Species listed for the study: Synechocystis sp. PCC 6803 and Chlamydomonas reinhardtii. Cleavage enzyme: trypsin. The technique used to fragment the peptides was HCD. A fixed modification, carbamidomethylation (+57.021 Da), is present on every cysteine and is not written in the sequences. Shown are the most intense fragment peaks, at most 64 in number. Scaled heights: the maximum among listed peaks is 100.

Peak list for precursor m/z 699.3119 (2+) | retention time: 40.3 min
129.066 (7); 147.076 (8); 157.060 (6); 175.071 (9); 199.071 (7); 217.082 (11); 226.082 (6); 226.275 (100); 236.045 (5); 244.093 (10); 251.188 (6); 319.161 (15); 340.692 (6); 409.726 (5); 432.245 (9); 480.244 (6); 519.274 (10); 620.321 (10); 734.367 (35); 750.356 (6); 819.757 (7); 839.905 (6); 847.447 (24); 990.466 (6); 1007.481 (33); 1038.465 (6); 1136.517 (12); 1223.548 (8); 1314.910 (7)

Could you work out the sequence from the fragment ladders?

The precursor appears at m/z 699.3119 with charge 2+; its neutral mass is 1396.609 Da.

y series, C-terminal end first, starting from the mass of water plus a proton (19.018):
y 319.161: +300.143 = an unread stretch
y 432.245: +113.084 = L/I
y 519.274: +87.029 = S
y 620.321: +101.047 = T
y 734.367: +114.046 = N
y 847.447: +113.080 = L/I
y 1007.481: +160.034 = C(+57.02)
y 1136.517: +129.036 = E
y 1223.548: +87.031 = S
What is left from the last y ion to MH+: 174.07 = tentatively S + S

Together the steps give <174.07>SECLNTSL<300.143>, with each open stretch written as its mass. Any L could be I.

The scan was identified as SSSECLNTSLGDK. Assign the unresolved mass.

The gap of 174.07 is SS, calculated 174.064.
The gap of 300.143 is GDK, calculated 300.143.
The peptide's calculated mass is 1396.614 Da.

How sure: 0.99
Peak annotations:
- 319.16: y3
- 432.25: y4
- 519.27: y5
- 620.32: y6
- 734.37: y7
- 847.45: y8
- 1007.48: y9
- 1136.52: y10
- 1223.55: y11
- 175.07: b2
- 990.47: y9-NH3
- 157.06: b2-H2O
- 244.09: b3-H2O
- 147.08: a2
- 199.07: internal SE-H2O
- 217.08: internal SE